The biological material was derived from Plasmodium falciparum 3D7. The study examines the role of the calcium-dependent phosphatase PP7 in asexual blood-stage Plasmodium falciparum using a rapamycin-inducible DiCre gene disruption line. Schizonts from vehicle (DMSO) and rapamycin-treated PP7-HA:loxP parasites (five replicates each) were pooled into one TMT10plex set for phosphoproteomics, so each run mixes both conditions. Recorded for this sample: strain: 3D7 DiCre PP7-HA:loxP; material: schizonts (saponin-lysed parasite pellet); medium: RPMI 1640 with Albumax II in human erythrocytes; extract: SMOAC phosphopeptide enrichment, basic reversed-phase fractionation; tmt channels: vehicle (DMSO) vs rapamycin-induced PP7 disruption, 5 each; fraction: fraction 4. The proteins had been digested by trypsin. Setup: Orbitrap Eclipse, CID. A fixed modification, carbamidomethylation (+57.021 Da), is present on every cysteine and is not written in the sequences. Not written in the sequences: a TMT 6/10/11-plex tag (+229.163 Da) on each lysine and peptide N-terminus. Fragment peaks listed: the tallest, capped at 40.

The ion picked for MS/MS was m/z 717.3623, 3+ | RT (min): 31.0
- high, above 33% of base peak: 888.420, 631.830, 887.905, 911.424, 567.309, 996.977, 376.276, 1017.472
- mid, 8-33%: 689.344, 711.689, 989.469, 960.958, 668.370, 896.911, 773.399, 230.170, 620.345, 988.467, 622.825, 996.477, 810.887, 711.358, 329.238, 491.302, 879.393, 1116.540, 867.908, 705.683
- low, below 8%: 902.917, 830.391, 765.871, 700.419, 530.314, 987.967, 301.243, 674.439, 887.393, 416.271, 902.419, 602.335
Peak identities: 376.276 y1 +K | 491.302 y2 +D | 620.345 y3 +E | 567.309 y8++ | 631.830 y9++ +E | 689.344 y10++ +D | 810.887 y13++ +GGE | 867.908 y14++ +N | 911.424 y15++ +S | 329.238 b1 +V | 416.271 b2 +S | 530.314 b3 +N | 773.399 b6 +GGE | 888.420 b7 +D | 1017.472 b8 +E | 1116.540 b9 +V | 765.871 b13++ | 830.391 b14++ +E | 887.905 b15++ +D | 602.335 y3-H2O | 622.825 y9-H2O++ | 902.419 y15-H2O++ | 902.917 y15-NH3++ | 879.393 b15-NH3++ | 301.243 a1 | 989.469 a8 | 711.358 p-H2O+++ | 711.689 p-NH3+++ | 230.170 whole tag
Proposed peptide: VSNGGEDEVSNGREDK (very strong, 99%)
Mods: only the fixed ones | Elemental formula: C81[13C]8H146N24[15N]2O35 | Monoisotopic mass: 2149.0653 Da | Matched intensity: 82% | Bond coverage: 10 of 15 | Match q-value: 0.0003 | From protein: S-antigen protein (PF10_0343, Q03400) | Protein's organism: Plasmodium falciparum | Order taken from the database: G4-E6, S10-R13